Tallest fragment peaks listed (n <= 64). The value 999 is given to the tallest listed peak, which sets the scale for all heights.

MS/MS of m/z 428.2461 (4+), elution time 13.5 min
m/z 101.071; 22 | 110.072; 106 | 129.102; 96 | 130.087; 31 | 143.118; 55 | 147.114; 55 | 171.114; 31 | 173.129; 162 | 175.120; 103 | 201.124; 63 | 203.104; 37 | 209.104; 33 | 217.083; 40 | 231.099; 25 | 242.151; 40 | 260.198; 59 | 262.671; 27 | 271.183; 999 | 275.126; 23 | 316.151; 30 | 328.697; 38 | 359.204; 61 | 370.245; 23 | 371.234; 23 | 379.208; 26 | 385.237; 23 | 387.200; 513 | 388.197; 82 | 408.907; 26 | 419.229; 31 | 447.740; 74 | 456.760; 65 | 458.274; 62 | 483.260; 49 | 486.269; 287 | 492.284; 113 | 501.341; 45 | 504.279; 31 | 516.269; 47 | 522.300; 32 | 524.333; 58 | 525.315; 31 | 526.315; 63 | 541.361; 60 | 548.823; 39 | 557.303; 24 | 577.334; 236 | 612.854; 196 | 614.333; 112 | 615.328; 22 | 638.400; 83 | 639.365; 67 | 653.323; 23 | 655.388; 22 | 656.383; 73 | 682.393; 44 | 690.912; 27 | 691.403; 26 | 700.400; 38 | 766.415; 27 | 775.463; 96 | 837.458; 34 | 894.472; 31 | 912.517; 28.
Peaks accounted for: 147.114 [y1]; 260.198 [y2]; 501.341 [y4]; 638.400 [y5]; 775.463 [y6]; 912.517 [y7]; 456.760 [y7²⁺]; 492.284 [y8²⁺]; 548.823 [y9²⁺]; 577.334 [y10²⁺]; 612.854 [y11²⁺]; 408.907 [y11³⁺]; 387.200 [b3]; 486.269 [b4]; 557.303 [b5]; 614.333 [b6]; 129.102 [y1-H2O]; 130.087 [y1-NH3]; 370.245 [y3-H2O]; 371.234 [y3-NH3]; 359.204 [a3]; 458.274 [a4]; 143.118 [internal VA-CO]; 171.114 [internal VA]; 203.104 [internal TE-CO]; 209.104 [internal AH]; 231.099 [internal TE]; 242.151 [internal LQ]; 275.126 [internal HH]; 379.208 [internal HLQ]; 516.269 [internal HHLQ]; 101.071 [imm Q]; 110.072 [imm H]
Ranked matches:
1. RTEVAGLAHHHLQLK: 99%
Mods: none
Precursor mass error: +4.0 ppm
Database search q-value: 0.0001
Neutral mass: 1708.955 Da
Another precursor seems to contribute: SIDPLRR [z=2] - 175.120 [y1]; 201.124 [b2]; 316.151 [b3]; 541.361 [y4]; 656.383 [y5]; 682.393 [b6]

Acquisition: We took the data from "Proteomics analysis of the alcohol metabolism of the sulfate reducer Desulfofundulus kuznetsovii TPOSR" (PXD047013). The sample was taken from Desulfofundulus sp. TPOSR. Conditions of this sample: strain: TPOSR (DSM 110707); genome: GCF_011393055.1; material: cells; treatment: lactate (20 mM) as electron donor; time: mid-exponential phase. Enzyme used for proteolysis: trypsin. Mass spectrometer: Orbitrap Exploris 480. Fragmentation method: HCD.